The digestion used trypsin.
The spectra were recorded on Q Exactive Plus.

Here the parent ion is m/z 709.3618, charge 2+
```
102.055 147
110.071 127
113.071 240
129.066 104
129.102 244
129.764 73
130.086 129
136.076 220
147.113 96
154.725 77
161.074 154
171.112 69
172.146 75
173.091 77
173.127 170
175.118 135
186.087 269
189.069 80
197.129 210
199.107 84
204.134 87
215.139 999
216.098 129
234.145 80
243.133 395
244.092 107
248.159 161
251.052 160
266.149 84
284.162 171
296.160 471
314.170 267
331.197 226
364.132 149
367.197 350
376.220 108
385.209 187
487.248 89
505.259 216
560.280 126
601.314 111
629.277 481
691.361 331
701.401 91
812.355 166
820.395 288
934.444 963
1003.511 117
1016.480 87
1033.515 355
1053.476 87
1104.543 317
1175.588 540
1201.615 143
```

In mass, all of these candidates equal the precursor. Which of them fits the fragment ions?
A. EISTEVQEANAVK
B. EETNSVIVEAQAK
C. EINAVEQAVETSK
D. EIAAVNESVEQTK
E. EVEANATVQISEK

D, that is, EIAAVNESVEQTK. Ion matches (b and y): 3 for A, 1 for B, 4 for C, 13 for D and 1 for E.

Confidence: 99%
Ion assignments: a1 at 102.06, y1-H2O at 129.10, y1-NH3 at 130.09, y1 at 147.11, internal AV at 171.11, a2 at 215.14, internal NE-CO at 216.10, b2 at 243.13, internal NE at 244.09, y2 at 248.16, b3-H2O at 296.16, b3 at 314.17, b4-H2O at 367.20, y3 at 376.22, b4 at 385.21, y4-H2O at 487.25, y4 at 505.26, y6 at 691.36, y7 at 820.40, y8 at 934.44, y9-NH3 at 1016.48, y9 at 1033.52, y10 at 1104.54, y11 at 1175.59